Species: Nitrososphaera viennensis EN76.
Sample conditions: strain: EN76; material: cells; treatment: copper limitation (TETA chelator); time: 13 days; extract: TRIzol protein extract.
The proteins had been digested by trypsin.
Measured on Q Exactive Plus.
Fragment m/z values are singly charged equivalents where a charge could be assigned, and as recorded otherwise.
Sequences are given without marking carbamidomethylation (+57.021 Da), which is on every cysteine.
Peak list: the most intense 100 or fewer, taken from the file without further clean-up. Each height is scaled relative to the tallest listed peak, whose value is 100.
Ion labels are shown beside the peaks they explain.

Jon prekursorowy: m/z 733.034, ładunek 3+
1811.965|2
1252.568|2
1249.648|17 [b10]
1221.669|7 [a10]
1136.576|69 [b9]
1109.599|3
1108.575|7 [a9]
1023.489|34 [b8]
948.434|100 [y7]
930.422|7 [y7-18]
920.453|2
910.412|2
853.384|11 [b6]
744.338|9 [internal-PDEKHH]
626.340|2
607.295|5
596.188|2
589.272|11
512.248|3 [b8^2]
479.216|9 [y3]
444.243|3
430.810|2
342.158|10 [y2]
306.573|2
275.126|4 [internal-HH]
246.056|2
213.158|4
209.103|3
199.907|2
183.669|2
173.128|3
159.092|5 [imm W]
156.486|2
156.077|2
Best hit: YFEREQIGLIPDEKHHW
Confidence: highly likely, 90%
Alternative assignments: none
Mods: none | Backbone bonds with an ion: 6 of 16 | Protein match: Uncharacterized protein (NVIE_004540, A0A060HGB8) | Location: 66-82 | Taxon: Nitrososphaera viennensis | Neutral mass: 2196.080 Da | Order not fixed by the main ion series: Y1-Q6, I7-G8, P11-K14, H16-W17